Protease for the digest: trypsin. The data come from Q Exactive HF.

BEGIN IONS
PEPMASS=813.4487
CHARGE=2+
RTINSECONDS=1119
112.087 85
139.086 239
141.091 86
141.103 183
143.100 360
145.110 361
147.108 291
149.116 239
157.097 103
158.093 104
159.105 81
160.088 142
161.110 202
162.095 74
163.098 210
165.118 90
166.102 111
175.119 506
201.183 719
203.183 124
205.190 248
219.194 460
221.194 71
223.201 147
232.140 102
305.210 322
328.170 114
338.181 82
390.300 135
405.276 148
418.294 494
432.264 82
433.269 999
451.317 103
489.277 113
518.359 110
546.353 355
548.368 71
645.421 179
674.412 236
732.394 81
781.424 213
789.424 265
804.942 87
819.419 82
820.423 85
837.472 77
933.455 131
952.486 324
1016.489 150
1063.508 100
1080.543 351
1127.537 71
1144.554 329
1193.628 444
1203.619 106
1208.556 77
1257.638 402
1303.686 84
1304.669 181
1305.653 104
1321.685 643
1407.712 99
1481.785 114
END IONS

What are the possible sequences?
[iTRAQ8plex]-QLQYGGSVGTVGR [99%]

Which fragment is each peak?
y1 at 175.12, y2 at 232.14, y5 at 489.28, y8 at 732.39, y9 at 789.42, y10 at 952.49, y11 at 1080.54, y12 at 1193.63, b1 at 433.27, b2 at 546.35, b3 at 674.41, b4 at 837.47, y1-NH3 at 158.09, y11-NH3 at 1063.51, a1 at 405.28, a2 at 518.36, parent-NH3^2+ at 804.94, imm(R-NH3) at 112.09, intact tag at 305.21

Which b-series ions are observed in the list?
b1, b2, b3 and b4.